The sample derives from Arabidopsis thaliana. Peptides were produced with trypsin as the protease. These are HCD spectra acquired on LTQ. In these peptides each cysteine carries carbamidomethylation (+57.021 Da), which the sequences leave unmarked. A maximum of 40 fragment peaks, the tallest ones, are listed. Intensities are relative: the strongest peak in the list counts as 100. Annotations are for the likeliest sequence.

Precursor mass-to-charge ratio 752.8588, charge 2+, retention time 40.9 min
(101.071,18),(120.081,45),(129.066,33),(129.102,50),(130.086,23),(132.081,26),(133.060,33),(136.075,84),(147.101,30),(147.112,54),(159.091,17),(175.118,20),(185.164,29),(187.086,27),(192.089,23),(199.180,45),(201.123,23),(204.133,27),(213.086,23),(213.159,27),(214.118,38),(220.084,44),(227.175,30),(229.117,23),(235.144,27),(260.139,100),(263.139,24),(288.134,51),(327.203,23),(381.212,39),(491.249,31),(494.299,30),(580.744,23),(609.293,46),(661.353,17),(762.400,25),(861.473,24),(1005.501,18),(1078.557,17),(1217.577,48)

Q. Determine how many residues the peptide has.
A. Its length is 14 residues.

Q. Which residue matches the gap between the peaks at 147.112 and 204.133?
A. A residue mass of 57.021, that of glycine (G), matches the observed gap of 57.021.

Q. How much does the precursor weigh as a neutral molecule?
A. With 1.00728 as the proton mass, (m/z − 1.00728) × 2 = 1503.703 Da.

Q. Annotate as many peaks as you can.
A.
| m/z | ion |
|---|---|
| 147.112 | y1 |
| 204.133 | y2 |
| 491.249 | y5 |
| 661.353 | y7 |
| 762.400 | y8 |
| 1005.501 | y10 |
| 1217.577 | y12 |
| 609.293 | y12 2+ |
| 288.134 | b2 |
| 129.102 | y1-H2O |
| 130.086 | y1-NH3 |
| 260.139 | a2 |
| 159.091 | W immonium |

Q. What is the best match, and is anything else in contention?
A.
1. TWPDGWTAVTADGK	0.99

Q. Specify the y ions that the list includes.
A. y1, y2, y5, y7, y8, y10 and y12.